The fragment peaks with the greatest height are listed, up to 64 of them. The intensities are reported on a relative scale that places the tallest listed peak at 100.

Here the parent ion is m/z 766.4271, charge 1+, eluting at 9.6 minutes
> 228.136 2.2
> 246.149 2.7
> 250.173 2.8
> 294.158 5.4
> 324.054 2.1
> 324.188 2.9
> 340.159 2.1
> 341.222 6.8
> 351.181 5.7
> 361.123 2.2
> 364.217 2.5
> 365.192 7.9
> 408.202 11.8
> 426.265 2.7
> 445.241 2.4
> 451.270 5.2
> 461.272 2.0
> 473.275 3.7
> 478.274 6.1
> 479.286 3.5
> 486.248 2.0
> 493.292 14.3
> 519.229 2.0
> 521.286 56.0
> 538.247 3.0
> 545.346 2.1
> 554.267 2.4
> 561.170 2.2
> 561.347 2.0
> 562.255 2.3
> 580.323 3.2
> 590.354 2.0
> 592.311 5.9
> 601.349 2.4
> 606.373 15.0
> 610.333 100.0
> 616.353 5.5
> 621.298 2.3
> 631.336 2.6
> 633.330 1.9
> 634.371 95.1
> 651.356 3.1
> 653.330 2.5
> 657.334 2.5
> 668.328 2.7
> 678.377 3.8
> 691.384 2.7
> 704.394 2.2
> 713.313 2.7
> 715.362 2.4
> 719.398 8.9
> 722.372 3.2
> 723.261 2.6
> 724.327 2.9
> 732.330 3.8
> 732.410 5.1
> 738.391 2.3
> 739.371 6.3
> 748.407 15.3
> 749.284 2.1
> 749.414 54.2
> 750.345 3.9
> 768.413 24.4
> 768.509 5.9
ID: GVHGGLIN (tentative) / GVHGGILN (tentative)
Neutral mass: 765.420 Da
Ion assignments (best match): 228.136 [y2-H2O]; 246.149 [y2]; 294.158 [b3]; 341.222 [y3-H2O]; 351.181 [b4]; 365.192 [internal-HGGL]; 408.202 [b5]; 473.275 [y5]; 493.292 [a6]; 521.286 [b6]; 606.373 [a7]; 610.333 [y6]; 634.371 [b7]

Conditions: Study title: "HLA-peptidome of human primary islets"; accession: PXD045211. The sample was prepared from Homo sapiens. Experimental condition: material: pancreatic islets; clinical group: non-diabetic donor; treatment: none (untreated); extract: HLA class I-bound peptides (W6/32 immunoprecipitation). The workflow contained no protease digestion step. Data were collected on timsTOF SCP.